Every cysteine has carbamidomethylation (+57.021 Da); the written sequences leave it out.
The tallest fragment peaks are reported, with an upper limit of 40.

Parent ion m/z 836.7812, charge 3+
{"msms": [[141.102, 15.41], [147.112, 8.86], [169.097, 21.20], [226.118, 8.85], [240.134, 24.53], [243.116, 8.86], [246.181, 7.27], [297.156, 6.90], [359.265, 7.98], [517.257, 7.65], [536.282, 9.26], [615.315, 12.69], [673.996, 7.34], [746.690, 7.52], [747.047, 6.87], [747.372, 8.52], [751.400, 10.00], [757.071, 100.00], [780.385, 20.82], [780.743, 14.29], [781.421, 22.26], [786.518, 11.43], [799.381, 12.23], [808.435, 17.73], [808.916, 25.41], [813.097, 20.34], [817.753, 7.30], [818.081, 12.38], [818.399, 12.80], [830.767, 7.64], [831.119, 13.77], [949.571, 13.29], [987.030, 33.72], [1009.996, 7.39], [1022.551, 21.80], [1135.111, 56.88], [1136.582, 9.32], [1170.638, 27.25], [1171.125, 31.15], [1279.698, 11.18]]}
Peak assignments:
147.112  y1 +K
246.181  y2 +V
359.265  y3 +L
786.518  y7
949.571  y8 +Y
1279.698  y11 +GSW
987.030  y17++
1022.551  y18++ +A
1135.111  y20++ +PQ
757.071  y20+++
1170.638  y21++ +A
813.097  y22+++ +P
169.097  b2 +AP
240.134  b3 +A
536.282  b6 +PQA
517.257  b10++
615.315  b12++ +PV
780.385  b15++ +GSW
1009.996  b19-H2O++
141.102  a2
830.767  p-H2O+++
226.118  int(PQ)
297.156  int(APQ)
Suggested sequence: APAPQAPERDPVGSWYNVTILVK - firm
Mods: none
Chemical formula: C115H178N30O33
Precursor error: +1.8 ppm
Matched intensity: 67%

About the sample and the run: Experimental condition: run type: standard. The data were collected using HCD fragmentation. Material: synthetic peptides.